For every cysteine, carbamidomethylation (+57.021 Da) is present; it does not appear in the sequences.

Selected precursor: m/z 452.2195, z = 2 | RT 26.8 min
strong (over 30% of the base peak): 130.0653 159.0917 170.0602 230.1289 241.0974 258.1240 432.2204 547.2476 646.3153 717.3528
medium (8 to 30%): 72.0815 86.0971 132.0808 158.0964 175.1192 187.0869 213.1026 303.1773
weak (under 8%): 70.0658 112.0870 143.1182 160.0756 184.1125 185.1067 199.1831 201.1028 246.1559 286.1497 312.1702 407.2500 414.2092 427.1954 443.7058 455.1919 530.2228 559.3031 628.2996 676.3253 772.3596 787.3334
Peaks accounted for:
- 175.1192: y1 +R
- 246.1559: y2 +A
- 303.1773: y3 +G
- 432.2204: y4 +E
- 547.2476: y5 +D
- 646.3153: y6 +V
- 717.3528: y7 +A
- 258.1240: b2 +WA
- 286.1497: y3-NH3
- 414.2092: y4-H2O
- 530.2228: y5-NH3
- 628.2996: y6-H2O
- 230.1289: a2
- 443.7058: p-NH3 2+
- 72.0815: Imm-V
- 112.0870: Imm-R-NH3
- 159.0917: Imm-W
Best candidate: WAVDEGAR
Confidence in the match: near certain
Formula: C39H58N12O13
Mass error: -0.2 ppm
Explained intensity: 64%
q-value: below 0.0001
Protein match: Stress-inducible protein putative adenine nucleotide-binding domain (FRAAL4243, Q0RHY8)
Species: Frankia alni

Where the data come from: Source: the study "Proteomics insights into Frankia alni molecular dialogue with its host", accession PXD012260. Source organism: Frankia alni ACN14a. Sample details: strain: ACN14a. Protease for the digest: trypsin. MS/MS acquired on Q Exactive.